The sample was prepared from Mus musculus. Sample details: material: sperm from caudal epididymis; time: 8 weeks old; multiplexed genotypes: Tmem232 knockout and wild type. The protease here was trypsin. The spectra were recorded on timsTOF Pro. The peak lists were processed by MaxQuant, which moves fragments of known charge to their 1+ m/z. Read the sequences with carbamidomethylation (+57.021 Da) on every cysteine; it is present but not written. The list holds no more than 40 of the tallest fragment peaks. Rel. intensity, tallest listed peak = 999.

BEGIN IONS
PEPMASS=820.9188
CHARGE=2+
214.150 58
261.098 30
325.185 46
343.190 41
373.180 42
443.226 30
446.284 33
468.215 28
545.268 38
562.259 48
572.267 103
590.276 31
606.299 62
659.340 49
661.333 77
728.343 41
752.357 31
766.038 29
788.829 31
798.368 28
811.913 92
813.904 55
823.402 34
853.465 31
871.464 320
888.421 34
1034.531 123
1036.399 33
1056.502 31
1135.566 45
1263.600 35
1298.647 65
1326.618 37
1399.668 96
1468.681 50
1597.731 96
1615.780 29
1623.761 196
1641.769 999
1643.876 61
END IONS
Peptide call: QLTYTYPLVYDHK (high)
Modified residues: none | Intensity explained: 30% | Cleavages seen: 7 of 12 | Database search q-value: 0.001 | Precursor neutral mass: 1639.823 Da | Residues the ladder does not order: Q1-L2, P7-L8, Y10-K13
Peak assignments:
562.259	y4
661.333	y5
871.464	y7
1034.531	y8
1135.566	y9
1298.647	y10
1399.668	y11
853.465	y7-H2O
325.185	b3-H2O
590.276	b5-NH3
752.357	b6-H2O
811.913	p-H2O^2